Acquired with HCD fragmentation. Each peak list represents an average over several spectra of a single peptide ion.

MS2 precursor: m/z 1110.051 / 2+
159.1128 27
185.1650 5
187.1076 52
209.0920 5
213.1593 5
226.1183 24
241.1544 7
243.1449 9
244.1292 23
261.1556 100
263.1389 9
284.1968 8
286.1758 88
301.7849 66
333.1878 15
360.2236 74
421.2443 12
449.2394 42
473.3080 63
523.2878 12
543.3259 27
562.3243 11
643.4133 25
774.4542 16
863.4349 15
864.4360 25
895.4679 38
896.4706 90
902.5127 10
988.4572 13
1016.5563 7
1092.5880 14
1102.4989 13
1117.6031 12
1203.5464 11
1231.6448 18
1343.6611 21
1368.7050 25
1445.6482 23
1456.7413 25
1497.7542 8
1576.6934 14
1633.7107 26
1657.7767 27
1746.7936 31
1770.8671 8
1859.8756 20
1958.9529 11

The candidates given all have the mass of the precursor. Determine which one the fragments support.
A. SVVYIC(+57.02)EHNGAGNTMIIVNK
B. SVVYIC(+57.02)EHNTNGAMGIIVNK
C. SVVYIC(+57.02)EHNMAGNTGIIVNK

B; SVVYIC(+57.02)EHNTNGAMGIIVNK. Matched b and y ion counts: 19 for A, 26 for B and 21 for C.

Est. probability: 0.99
Explained peaks: {"159.11": "a2", "185.17": "internal IV-28", "187.11": "b2", "213.16": "internal IV", "243.14": "y2-18", "244.13": "y2-17", "261.16": "y2", "263.14": "internal VY", "284.20": "internal GII", "286.18": "b3", "360.22": "y3", "421.24": "a4", "449.24": "b4", "473.31": "y4", "562.32": "b5", "643.41": "y6", "774.45": "y7", "902.51": "y9", "988.46": "b8", "1016.56": "y10", "1102.50": "b9", "1117.60": "y11", "1203.55": "b10", "1231.64": "y12", "1368.71": "y13", "1445.65": "b13", "1497.75": "y14", "1576.69": "b14", "1633.71": "b15", "1657.78": "y15", "1746.79": "b16", "1770.87": "y16", "1859.88": "b17", "1958.95": "b18"}